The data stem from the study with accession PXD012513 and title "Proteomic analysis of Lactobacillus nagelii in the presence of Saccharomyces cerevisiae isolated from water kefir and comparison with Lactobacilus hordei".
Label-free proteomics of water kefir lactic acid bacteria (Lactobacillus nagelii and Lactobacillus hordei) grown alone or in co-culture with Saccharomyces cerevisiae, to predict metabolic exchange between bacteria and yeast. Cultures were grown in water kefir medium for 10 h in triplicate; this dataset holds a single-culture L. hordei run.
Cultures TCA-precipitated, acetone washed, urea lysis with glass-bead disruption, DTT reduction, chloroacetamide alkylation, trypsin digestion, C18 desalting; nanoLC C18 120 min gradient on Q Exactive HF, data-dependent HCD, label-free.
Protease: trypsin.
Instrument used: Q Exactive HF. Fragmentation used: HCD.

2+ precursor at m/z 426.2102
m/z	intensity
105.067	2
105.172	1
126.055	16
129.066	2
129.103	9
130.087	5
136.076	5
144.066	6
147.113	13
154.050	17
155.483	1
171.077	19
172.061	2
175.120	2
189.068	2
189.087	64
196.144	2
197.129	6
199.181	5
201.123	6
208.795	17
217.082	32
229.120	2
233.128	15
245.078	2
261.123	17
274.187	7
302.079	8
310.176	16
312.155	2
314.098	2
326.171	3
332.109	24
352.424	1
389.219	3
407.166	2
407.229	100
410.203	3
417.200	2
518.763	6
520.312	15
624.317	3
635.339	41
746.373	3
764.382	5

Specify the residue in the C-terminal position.
That is lysine (K).

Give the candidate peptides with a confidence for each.
SEDIPYK [0.99]

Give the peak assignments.
129.103 y1-H2O; 130.087 y1-NH3; 136.076 Imm-Y; 147.113 y1; 189.087 a2; 201.123 internal-DI-CO; 217.082 b2; 229.120 internal-DI; 233.128 internal-PY-CO; 245.078 internal-ED; 261.123 internal-PY; 310.176 y2; 314.098 b3-H2O; 326.171 internal-DIP; 332.109 b3; 389.219 y3-H2O; 407.229 y3; 520.312 y4; 635.339 y5; 746.373 y6-H2O; 764.382 y6

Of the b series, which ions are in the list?
b2 and b3.

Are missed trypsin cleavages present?
Missed sites: 0.